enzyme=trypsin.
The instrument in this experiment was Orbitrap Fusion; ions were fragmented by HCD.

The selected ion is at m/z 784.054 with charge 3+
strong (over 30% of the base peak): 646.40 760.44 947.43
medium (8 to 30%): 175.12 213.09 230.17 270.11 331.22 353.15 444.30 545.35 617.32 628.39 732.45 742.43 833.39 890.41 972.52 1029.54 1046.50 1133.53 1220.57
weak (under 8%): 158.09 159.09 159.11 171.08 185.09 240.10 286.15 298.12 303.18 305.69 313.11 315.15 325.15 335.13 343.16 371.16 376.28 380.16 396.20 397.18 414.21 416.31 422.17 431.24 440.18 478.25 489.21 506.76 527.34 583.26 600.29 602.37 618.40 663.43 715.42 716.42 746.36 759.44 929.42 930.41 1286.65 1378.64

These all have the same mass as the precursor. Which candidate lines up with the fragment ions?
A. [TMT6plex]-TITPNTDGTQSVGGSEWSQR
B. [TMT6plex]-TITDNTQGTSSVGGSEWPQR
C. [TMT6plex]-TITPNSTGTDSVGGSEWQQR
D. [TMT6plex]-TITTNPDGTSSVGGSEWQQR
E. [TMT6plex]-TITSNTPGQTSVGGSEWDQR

D, which is [TMT6plex]-TITTNPDGTSSVGGSEWQQR. b and y ions matched: 9 for A, 5 for B, 13 for C, 19 for D and 5 for E.

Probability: 99%
Peak assignments: {"175.12": "y1", "303.18": "y2", "431.24": "y3", "617.32": "y4", "746.36": "y5", "833.39": "y6", "890.41": "y7", "947.43": "y8", "1046.50": "y9", "1133.53": "y10", "1220.57": "y11", "1378.64": "y13", "331.22": "b1", "444.30": "b2", "545.35": "b3", "646.40": "b4", "760.44": "b5", "972.52": "b7", "1029.54": "b8", "158.09": "y1-NH3", "286.15": "y2-NH3", "414.21": "y3-NH3", "600.29": "y4-NH3", "929.42": "y8-H2O", "930.41": "y8-NH3", "527.34": "b3-H2O", "628.39": "b4-H2O", "742.43": "b5-H2O", "1286.65": "b11-H2O", "416.31": "a2", "618.40": "a4", "732.45": "a5", "185.09": "internal PD-CO", "213.09": "internal PD", "270.11": "internal PDG", "315.15": "internal WQ", "371.16": "internal PDGT", "159.09": "imm W", "230.17": "tag ion"}